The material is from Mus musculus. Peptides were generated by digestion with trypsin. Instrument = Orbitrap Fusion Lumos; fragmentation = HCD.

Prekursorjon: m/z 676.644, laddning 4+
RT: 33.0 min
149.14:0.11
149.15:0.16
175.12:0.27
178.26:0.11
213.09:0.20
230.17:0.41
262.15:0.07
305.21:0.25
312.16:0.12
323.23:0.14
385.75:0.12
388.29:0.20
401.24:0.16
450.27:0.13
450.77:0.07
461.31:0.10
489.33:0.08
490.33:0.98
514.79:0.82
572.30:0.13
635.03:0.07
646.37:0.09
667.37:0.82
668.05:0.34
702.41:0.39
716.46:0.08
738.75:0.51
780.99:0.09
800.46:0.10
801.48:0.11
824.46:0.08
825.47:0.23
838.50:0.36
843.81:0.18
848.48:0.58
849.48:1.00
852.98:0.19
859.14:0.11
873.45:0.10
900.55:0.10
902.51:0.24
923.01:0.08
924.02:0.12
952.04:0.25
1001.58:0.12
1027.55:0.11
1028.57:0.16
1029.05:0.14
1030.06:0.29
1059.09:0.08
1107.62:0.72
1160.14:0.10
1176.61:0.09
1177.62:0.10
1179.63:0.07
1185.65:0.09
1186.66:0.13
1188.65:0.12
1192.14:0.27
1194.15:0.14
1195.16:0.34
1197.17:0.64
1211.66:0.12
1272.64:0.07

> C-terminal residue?
Arginine, symbol R.

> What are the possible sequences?
* GK(tmtpro)PDVVVK(tmtpro)EDEEYK(tmtpro)R (confidence 0.99)

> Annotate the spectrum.
175.12,y1
213.09,internal PD
305.21,intact tag
312.16,internal PDV
385.75,y3²⁺
401.24,b5²⁺
450.27,y4²⁺
450.77,b6²⁺
490.33,b2
514.79,y5²⁺
572.30,y6²⁺
635.03,y10³⁺
668.05,y11³⁺
702.41,b4
716.46,b8²⁺
738.75,y13³⁺
780.99,b9²⁺
801.48,b5
838.50,b10²⁺
852.98,y8²⁺
900.55,b6
902.51,y9²⁺
952.04,y10²⁺
1001.58,y11²⁺
1028.57,y5
1059.09,y12²⁺
1107.62,y13²⁺
1272.64,y7

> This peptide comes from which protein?
Acetyl-CoA acetyltransferase, mitochondrial (Acat1, Q8QZT1), residues 241 to 255.

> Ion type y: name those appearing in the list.
y1, y3, y4, y5, y6, y7, y8, y9, y10, y11, y12 and y13.